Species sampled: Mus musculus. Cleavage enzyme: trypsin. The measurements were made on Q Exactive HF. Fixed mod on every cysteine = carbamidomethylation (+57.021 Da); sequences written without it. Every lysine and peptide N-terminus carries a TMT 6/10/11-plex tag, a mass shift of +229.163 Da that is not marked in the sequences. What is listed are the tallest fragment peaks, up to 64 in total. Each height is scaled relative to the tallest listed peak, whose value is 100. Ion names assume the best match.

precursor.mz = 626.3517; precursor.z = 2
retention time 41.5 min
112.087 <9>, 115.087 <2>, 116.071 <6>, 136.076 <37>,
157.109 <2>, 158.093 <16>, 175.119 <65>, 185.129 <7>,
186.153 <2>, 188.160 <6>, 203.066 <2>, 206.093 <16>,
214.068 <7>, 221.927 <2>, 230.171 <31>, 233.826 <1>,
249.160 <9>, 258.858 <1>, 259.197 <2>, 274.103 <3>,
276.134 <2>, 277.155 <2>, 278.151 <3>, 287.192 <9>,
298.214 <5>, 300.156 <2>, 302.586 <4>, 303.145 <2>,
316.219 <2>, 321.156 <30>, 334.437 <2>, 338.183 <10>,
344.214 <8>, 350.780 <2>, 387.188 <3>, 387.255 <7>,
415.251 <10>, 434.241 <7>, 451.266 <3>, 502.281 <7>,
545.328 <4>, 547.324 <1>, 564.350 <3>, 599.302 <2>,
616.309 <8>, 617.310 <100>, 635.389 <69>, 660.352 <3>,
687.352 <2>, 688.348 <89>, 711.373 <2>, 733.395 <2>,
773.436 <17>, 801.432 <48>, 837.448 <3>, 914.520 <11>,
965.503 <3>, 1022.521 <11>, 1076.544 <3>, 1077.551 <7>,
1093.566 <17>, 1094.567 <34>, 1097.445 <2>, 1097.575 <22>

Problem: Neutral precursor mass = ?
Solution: 1250.689 Da. Working: subtract the proton mass 1.00728 from the m/z, then multiply by 2.

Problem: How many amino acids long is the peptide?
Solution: The peptide has 10 residues.

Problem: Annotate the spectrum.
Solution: y1 +R = 175.12, y2 +Y = 338.18, y3 +L = 451.27, y4 +L = 564.35, y5 +A = 635.39, y7 +SD = 837.45, y9 +GA = 965.50, b1 +G = 287.19, b2 +G = 344.21, b3 +A = 415.25, b4 +S = 502.28, b5 +D = 617.31, b6 +A = 688.35, b7 +L = 801.43, b8 +L = 914.52, y1-H2O = 157.11, y1-NH3 = 158.09, y2-NH3 = 321.16, y3-NH3 = 434.24, y4-NH3 = 547.32, y6-NH3 = 733.40, b5-H2O = 599.30, a1 = 259.20, a2 = 316.22, a3 = 387.26, a6 = 660.35, a7 = 773.44, AL internal = 185.13, SD internal = 203.07, LY-CO internal = 249.16, ASD internal = 274.10, LY internal = 277.16, ALL internal = 298.21, DAL internal = 300.16, SDAL internal = 387.19, R-NH3 immonium = 112.09, Y immonium = 136.08, tag ion = 230.17

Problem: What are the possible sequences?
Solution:
1. GGASDALLYR | high, 99%

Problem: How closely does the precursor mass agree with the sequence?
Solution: m/z calculated: 626.3484. Resulting error: +5.3 ppm.